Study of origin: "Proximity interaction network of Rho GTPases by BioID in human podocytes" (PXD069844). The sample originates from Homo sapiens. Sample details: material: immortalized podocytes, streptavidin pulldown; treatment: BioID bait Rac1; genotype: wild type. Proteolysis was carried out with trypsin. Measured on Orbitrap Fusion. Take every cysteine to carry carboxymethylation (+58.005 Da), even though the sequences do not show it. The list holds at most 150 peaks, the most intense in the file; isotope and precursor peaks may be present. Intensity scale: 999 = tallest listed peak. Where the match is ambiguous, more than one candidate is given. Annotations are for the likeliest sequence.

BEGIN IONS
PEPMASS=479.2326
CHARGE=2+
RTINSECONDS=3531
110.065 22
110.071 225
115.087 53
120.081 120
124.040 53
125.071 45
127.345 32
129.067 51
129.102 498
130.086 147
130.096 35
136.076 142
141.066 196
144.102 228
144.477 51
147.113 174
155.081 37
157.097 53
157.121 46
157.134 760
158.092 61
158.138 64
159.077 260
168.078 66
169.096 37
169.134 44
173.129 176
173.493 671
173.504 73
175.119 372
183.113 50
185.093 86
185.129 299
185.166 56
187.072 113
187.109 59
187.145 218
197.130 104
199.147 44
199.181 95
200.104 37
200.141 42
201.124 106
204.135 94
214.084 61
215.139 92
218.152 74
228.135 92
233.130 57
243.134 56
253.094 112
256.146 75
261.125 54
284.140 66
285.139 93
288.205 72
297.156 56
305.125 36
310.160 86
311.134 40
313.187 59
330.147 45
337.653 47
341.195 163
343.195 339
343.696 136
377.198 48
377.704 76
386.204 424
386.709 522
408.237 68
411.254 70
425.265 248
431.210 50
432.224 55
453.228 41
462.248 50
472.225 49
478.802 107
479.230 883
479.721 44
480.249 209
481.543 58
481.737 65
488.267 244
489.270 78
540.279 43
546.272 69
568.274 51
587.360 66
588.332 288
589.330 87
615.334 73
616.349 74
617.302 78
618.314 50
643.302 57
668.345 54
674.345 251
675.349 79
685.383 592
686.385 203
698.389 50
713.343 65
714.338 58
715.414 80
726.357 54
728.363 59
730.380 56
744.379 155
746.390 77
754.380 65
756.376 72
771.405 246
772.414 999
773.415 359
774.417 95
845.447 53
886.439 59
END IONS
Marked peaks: y1-H2O = 129.102; y6++ = 386.204; a2 = 159.077; y5 = 674.345; y6 = 771.405; y4 = 488.267; imm H = 110.071; y1 = 147.113; y3 = 341.195; y1-NH3 = 130.086; imm F = 120.081; b2 = 187.072; y2 = 204.135; y5 iso1 = 675.349; y4 iso1 = 489.270; y6-NH3 = 754.380; y2-NH3 = 187.109
Best candidate: GEPWFHGK, 99%
Mods: none | Calculated mass: 956.4505 Da | Mass error: +0.2 ppm | Bonds covered: 6 of 7 | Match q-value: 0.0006 | Organism: Homo sapiens | Neutral mass: 956.451 Da
Probably co-isolated: AISPYHLR (2+, m/z 478.77): y1 = 175.119; b2 = 185.129; y2 = 288.205; y3 = 425.265; y4 = 588.332; y5 = 685.383; y6 = 772.414